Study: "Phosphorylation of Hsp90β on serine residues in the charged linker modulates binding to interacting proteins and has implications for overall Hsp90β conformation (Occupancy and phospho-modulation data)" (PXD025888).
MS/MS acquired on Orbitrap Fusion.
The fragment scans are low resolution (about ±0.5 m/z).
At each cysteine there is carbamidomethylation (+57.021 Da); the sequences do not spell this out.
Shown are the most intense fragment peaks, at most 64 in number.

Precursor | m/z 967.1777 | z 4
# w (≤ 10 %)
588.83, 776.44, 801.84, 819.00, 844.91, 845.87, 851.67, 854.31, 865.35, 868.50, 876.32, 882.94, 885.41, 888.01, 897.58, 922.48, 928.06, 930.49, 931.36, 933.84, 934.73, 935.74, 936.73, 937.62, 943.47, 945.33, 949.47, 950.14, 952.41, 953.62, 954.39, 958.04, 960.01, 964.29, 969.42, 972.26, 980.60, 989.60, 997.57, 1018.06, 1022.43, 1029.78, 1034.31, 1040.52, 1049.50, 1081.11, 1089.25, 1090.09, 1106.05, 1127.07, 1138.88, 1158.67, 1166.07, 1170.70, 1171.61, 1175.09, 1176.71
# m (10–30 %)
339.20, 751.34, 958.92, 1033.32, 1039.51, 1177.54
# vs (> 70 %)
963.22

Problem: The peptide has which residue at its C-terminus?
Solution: Lysine (K).

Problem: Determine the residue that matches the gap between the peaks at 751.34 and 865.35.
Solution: Subtraction gives 114.01, which matches the residue mass of asparagine (N) (114.04).

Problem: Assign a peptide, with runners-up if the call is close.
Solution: ER[Label:13C(6)15N(4)]DGGTSYSPQENSHNHSALHSSNSHSSNPSNNPSK[Label:13C(6)15N(2)]
Chance of being right: 0.99
Close rivals: nothing close

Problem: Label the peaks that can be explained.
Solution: 339.20 y3 +PSK[Label:13C(6)15N(2)] | 751.34 y7 | 865.35 y8 +N | 952.41 y9 +S | 1039.51 y10 +S | 980.60 y19++ | 1106.05 y21++ +NH | 876.32 b8 | 1022.43 y10-NH3 | 945.33 b9-H2O | 1171.61 b11-NH3 | 1033.32 b19++ or b29-H2O+++ | 1176.71 b33+++ or y11 | 1040.52 y10 isotope

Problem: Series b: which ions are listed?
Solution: b8.

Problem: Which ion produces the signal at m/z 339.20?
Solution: The m/z 339.20 peak is y3, meaning the last 3 residues (PSK), charge 1+.

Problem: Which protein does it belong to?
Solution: WW domain-containing adapter protein with coiled-coil (WAC, Q9BTA9), residues 88 to 123.